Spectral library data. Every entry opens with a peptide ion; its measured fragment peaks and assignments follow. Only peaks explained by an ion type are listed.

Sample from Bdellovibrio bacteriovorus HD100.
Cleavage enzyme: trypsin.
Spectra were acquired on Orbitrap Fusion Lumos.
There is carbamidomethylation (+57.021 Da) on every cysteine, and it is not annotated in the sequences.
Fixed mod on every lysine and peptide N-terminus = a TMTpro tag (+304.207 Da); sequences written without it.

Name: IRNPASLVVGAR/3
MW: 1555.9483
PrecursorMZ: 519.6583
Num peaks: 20
175.119 26 y1+
286.151 9 y3-NH3+
287.703 13 b2++
303.177 8 y3+
344.726 15 b3++
402.245 12 y4+
418.297 12 b1+
472.286 9 b6++
501.313 18 y5+
528.828 26 b7++
578.363 27 b8++
614.397 10 y6+
627.894 8 b9++
656.407 19 b10++
671.417 32 b3-NH3+
701.424 100 y7+
772.469 8 y8+
869.519 44 y9+
983.561 15 y10+
1122.635 11 y11-NH3+
Probability correct: 0.99

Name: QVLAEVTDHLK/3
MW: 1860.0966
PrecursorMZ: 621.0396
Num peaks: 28
110.071 37 immonium H
201.087 6 int. AE
251.150 6 int. HL
253.093 7 int. DH
305.215 9 cleaved tag
351.235 33 y3++
354.140 6 int. TDH
408.747 9 y4++
433.274 33 b1+
451.320 100 y1+
459.271 11 y5++
504.346 6 a2+
532.341 52 b2+
564.404 74 y2+
615.368 12 precursor-NH3+++
645.426 47 b3+
649.358 13 b9++
701.464 30 y3+
716.463 40 b4+
816.489 14 y4+
845.504 67 b5+
917.539 20 y5+
944.573 11 b6+
1016.601 9 y6+
1145.646 7 y7+
1160.648 33 b8+
1216.682 7 y8+
1329.766 6 y9+
Probability correct: 0.99

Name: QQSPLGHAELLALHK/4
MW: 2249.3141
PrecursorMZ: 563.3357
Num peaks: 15
294.693 36 y2++
305.213 61 cleaved tag
433.272 34 b1+
445.939 12 y9+++
451.320 100 y1+
526.793 13 b7++
561.331 21 b2+
588.378 43 y2+
626.833 51 b9++
648.360 29 b3+
683.374 28 b10++
701.463 13 y3+
772.495 10 y4+
858.494 11 b5+
915.525 12 b6+
Probability correct: 0.99

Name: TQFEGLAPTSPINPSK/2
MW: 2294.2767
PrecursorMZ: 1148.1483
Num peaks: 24
406.263 17 b1+
451.321 13 y1+
534.322 19 b2+
538.351 7 y2+
617.393 6 y3-H2O+
635.404 100 y3+
653.395 9 a3+
681.391 9 b3+
749.448 34 y4+
782.435 8 a4+
810.431 33 b4+
867.455 34 b5+
952.541 26 a6+
959.585 38 y6+
980.535 56 b6+
1023.582 9 a7+
1046.613 17 y7+
1051.571 97 b7+
1139.633 8 precursor-NH3++
1244.713 50 y9+
1315.767 11 y10+
1336.708 13 b10+
1428.833 8 y11+
1485.848 9 y12+
Probability correct: 0.99